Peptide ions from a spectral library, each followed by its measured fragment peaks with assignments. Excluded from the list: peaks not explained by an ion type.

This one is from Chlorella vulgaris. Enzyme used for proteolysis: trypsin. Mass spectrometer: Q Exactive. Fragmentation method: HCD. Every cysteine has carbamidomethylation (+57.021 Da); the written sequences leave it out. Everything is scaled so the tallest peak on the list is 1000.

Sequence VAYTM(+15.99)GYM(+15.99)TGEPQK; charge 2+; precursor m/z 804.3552
(962.451,139) (y9-CH4SO); (806.377,112) (y7); (659.336,82) (y6); (558.286,123) (y5); (372.224,790) (y3)
(249.092,69) (int TM(+15.99)); (226.119,147) (int PQ); (171.113,299) (b2); (147.113,138) (y1); (143.118,152) (a2)
(136.076,1000) (imm. Y); (130.087,102) (y1-NH3); (129.102,253) (y1-H2O)
Chance of being right: 99%

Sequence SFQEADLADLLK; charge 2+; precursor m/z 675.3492
(1115.592,81) (y10); (1098.568,107) (y10-NH3); (987.533,218) (y9); (858.491,243) (y8); (787.454,131) (y7)
(672.427,134) (y6); (559.344,174) (y5); (549.295,179) (y10-H2O^2+); (488.306,112) (y4); (415.182,74) (int DLAD)
(373.281,107) (y3); (363.165,69) (b3); (300.155,141) (int ADL); (276.134,64) (int FQ); (260.196,91) (y2)
(258.108,125) (int QE); (235.107,212) (b2); (230.113,70) (int QE-CO); (229.117,64) (int DL); (207.112,1000) (a2)
(201.123,68) (int DL-CO); (147.112,169) (y1); (130.086,98) (y1-NH3); (129.102,143) (y1-H2O); (120.081,457) (imm. F)
(101.071,355) (imm. Q)
Chance of being right: 99%

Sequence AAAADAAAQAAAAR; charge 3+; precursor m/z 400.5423
(729.401,158) (y8); (658.363,301) (y7); (587.326,344) (y6); (570.295,242) (y6-NH3); (542.255,213) (b7)
(471.220,368) (b6); (459.267,1000) (y5); (388.230,673) (y4); (382.171,194) (b5-H2O); (329.145,377) (int AAAD)
(317.193,395) (y3); (285.157,263) (b4); (258.108,490) (int AAD); (246.156,235) (y2); (214.118,369) (b3)
(200.102,160) (int AQ); (187.072,229) (int AD); (175.119,761) (y1); (159.076,175) (int AD-CO); (158.092,198) (y1-NH3)
(143.081,885) (b2); (115.087,823) (a2); (101.071,314) (imm. Q)
Chance of being right: 99%